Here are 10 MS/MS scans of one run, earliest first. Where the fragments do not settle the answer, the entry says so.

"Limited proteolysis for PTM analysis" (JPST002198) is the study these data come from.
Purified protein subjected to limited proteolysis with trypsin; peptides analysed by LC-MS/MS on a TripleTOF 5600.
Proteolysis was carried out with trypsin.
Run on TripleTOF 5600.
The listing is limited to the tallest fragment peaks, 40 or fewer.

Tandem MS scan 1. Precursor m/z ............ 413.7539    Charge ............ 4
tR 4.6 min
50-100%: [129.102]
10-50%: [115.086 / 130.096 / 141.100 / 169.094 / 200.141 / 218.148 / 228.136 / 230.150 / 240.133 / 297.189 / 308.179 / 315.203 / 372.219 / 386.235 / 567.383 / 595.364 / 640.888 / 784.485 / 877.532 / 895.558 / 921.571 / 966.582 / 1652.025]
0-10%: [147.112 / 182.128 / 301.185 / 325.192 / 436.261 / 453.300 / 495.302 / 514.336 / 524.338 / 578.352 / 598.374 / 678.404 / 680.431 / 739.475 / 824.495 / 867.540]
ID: no confident match
Observed mass: 1650.986 Da

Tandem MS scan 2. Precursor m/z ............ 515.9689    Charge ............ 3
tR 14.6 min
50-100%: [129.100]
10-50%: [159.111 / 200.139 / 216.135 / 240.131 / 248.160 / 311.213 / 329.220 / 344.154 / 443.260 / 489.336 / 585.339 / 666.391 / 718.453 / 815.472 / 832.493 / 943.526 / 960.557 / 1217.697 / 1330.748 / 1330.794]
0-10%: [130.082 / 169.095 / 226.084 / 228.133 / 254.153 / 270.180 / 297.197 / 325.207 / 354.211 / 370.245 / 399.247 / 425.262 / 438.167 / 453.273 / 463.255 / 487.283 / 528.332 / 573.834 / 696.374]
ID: SKIASVQNTQKITK (99%)
Elemental formula: C66H120N20O22
Bonds covered: 9 of 13
Protein: ATP synthase gamma chain (atpG, P0ABA8)
Observed mass: 1544.885 Da
Peak identities: 248.160 is y2 | 489.336 is y4 | 718.453 is y6 | 832.493 is y7 | 960.557 is y8 | 573.834 is y10 2+ | 1217.697 is y11 | 1330.748 is y12 | 216.135 is b2 | 329.220 is b3 | 487.283 is b5 | 815.472 is y7-NH3 | 943.526 is y8-NH3 | 311.213 is b3-H2O | 370.245 is int QKI

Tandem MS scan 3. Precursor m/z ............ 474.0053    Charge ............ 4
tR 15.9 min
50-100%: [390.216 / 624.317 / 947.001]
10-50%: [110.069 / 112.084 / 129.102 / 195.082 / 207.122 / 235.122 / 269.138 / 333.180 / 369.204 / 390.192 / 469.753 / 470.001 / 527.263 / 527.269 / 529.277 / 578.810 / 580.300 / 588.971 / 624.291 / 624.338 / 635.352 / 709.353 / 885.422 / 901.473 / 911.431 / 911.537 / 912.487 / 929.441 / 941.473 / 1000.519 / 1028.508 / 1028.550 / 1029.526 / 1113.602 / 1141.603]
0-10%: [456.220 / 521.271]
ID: KSDQNVRGATVLPHGTGR (90%)
Elemental formula: C78H133N29O26
Bonds covered: 6 of 17
Protein: Large ribosomal subunit protein uL1 (rplA, P0A7L2)
Observed mass: 1891.992 Da
Peak identities: 390.216 is y4 | 527.269 is y5 | 624.317 is y6 | 369.204 is y7 2+ | 588.971 is y17 3+ | 529.277 is b10 2+ | 578.810 is b11 2+ | 635.352 is b12 2+ | 469.753 is parent-NH3 4+ | 110.069 is imm(H) | 470.001 is parent-NH3 4+ isotope

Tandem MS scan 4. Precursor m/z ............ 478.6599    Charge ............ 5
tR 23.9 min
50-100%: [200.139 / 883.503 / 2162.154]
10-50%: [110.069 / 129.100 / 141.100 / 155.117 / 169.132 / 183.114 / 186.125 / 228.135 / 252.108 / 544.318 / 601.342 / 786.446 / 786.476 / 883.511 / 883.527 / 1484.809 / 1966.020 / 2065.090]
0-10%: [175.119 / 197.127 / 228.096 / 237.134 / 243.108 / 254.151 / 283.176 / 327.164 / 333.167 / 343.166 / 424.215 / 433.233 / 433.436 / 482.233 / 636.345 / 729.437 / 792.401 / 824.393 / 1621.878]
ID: NIPVGSTVHNVEMKPGKGGQLAR (99%)
Elemental formula: C102H173N33O31S
Bonds covered: 12 of 22
Protein: Large ribosomal subunit protein uL2 (rplB, P60424)
Observed mass: 2388.263 Da
Peak identities: 175.119 is y1 | 544.318 is y5 | 601.342 is y6 | 729.437 is y7 | 786.446 is y8 | 883.511 is y9 | 636.345 is y12 2+ | 1484.809 is y14 | 1621.878 is y15 | 1966.020 is y19 | 2065.090 is y20 | 2162.154 is y21 | 433.233 is y21 5+ | 228.135 is b2 | 200.139 is a2 | 169.132 is int PV-CO | 186.125 is int GK | 197.127 is int PV | 237.134 is int VH | 243.108 is int GGQ | 252.108 is int HN | 254.151 is int PVG | 283.176 is int KPG | 110.069 is imm(H) | 433.436 is y21 5+ isotope

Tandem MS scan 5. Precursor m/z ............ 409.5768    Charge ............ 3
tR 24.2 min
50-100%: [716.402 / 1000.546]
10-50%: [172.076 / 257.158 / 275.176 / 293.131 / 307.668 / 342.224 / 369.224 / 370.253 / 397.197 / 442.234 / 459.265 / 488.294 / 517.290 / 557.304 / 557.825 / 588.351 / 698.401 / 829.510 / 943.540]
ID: ILGNIEVGRGAK (90%)
Elemental formula: C53H95N17O16
Bonds covered: 5 of 11
Protein: Serine acetyltransferase (cysE, P0A9D6)
Observed mass: 1225.709 Da
Peak identities: 275.176 is y3 | 488.294 is y5 | 716.402 is y7 | 943.540 is y9 | 1000.546 is y10 | 698.401 is y7-H2O

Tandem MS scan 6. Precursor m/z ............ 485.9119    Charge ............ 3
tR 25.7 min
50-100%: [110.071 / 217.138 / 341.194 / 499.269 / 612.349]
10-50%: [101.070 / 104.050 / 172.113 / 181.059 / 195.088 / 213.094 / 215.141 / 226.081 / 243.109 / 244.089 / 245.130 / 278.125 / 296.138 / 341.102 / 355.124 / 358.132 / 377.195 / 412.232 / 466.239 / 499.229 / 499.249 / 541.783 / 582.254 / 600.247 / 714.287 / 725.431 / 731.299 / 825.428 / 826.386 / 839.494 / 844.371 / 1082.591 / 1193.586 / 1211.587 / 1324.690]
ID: MLEDQNLISAHGK (99%)
Elemental formula: C61H102N18O21S
Bonds covered: 8 of 12
Protein: cAMP-activated global transcriptional regulator CRP (crp, P0ACK0)
Observed mass: 1454.714 Da
Peak identities: 341.194 is y3 | 412.232 is y4 | 499.269 is y5 | 612.349 is y6 | 725.431 is y7 | 541.783 is y10 2+ | 1211.587 is y11 | 1324.690 is y12 | 245.130 is b2 | 731.299 is b6 | 844.371 is b7 | 1193.586 is y11-H2O | 714.287 is b6-NH3 | 826.386 is b7-H2O | 217.138 is a2 | 195.088 is int HG | 243.109 is int QN | 278.125 is int SAH-H2O | 296.138 is int SAH | 101.070 is imm(Q) | 104.050 is imm(M) | 110.071 is imm(H)

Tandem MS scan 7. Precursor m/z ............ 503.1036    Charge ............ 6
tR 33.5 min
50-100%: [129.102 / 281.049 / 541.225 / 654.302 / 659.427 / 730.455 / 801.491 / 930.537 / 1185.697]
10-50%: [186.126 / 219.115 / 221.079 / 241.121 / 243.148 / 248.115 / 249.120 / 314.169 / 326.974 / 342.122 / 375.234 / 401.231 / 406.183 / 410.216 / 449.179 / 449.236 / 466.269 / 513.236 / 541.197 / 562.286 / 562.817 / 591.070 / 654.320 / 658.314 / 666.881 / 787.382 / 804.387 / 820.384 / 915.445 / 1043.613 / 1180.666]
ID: M[+15.9949]GHAGAIIAGGKGTADEKFAALEAAGVKTVR (90%)
Elemental formula: C130H217N39O41S
Bonds covered: 11 of 30
Protein: Succinate--CoA ligase [ADP-forming] subunit alpha (sucD, P0AGF1)
Observed mass: 3012.578 Da
Peak identities: 375.234 is y3 | 659.427 is y6 | 730.455 is y7 | 801.491 is y8 | 930.537 is y9 | 1043.613 is y10 | 1185.697 is y12 | 666.881 is y13 2+ | 1180.666 is y24 2+ | 342.122 is b3 | 541.225 is b6 | 654.302 is b7 | 406.183 is b5-CH4SO | 314.169 is int ALE

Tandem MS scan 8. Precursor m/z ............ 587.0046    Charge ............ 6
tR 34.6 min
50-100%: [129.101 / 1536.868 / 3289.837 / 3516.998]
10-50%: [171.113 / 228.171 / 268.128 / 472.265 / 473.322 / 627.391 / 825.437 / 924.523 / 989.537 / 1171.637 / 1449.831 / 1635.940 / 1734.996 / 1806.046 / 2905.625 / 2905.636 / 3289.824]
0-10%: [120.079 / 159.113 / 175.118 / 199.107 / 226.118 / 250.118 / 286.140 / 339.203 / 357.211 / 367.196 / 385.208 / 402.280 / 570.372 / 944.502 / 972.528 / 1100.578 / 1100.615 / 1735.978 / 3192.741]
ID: VKPTSVPAFRPGAQFKAVVSGAQRLPAEGPAVKR (90%)
Elemental formula: C159H262N48O42
Bonds covered: 14 of 33
Protein: DNA-binding protein HupB (hupB, P9WMK7)
Observed mass: 3515.984 Da
Peak identities: 175.118 is y1 | 402.280 is y3 | 473.322 is y4 | 570.372 is y5 | 627.391 is y6 | 924.523 is y9 | 1449.831 is y14 | 1536.868 is y15 | 1635.940 is y16 | 1734.996 is y17 | 1806.046 is y18 | 2905.625 is y28 | 3192.741 is y31 | 3289.824 is y32 | 228.171 is b2 | 3516.998 is parent | 226.118 is int PGA | 268.128 is int PTS-H2O | 286.140 is int PTS | 357.211 is int AVVS | 385.208 is int PTSV | 472.265 is int PAFR | 120.079 is imm(F)

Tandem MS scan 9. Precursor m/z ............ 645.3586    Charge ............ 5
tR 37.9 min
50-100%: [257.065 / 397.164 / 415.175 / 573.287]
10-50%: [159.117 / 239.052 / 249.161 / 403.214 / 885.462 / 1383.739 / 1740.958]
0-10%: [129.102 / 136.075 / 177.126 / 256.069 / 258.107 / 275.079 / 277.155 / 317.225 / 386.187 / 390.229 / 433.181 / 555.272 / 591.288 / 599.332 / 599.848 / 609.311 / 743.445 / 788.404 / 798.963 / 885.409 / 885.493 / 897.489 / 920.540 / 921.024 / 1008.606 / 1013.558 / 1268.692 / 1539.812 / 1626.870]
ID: YILAPKGLKAGDQIQSGVDAAIKPGNTLPMR (90%)
Elemental formula: C143H240N40O42S
Bonds covered: 12 of 30
Protein: Large ribosomal subunit protein uL2 (rplB, P60424)
Observed mass: 3221.757 Da
Peak identities: 403.214 is y3 | 788.404 is y7 | 885.462 is y8 | 1013.558 is y9 | 599.332 is y11 2+ | 1268.692 is y12 | 1383.739 is y13 | 1539.812 is y15 | 1626.870 is y16 | 277.155 is b2 | 743.445 is b7 | 798.963 is b15 2+ | 1740.958 is b17 | 386.187 is y3-NH3 | 249.161 is a2 | 258.107 is int DAA | 136.075 is imm(Y)

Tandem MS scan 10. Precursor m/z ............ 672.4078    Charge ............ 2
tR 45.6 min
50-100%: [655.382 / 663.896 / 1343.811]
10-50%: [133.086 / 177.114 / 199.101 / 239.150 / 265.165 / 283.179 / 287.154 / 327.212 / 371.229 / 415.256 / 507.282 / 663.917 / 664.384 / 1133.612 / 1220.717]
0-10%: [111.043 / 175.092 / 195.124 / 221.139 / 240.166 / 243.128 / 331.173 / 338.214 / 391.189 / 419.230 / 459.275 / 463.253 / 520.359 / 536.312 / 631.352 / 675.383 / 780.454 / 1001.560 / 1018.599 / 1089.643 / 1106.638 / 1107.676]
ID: no reliable match
Observed mass: 1342.801 Da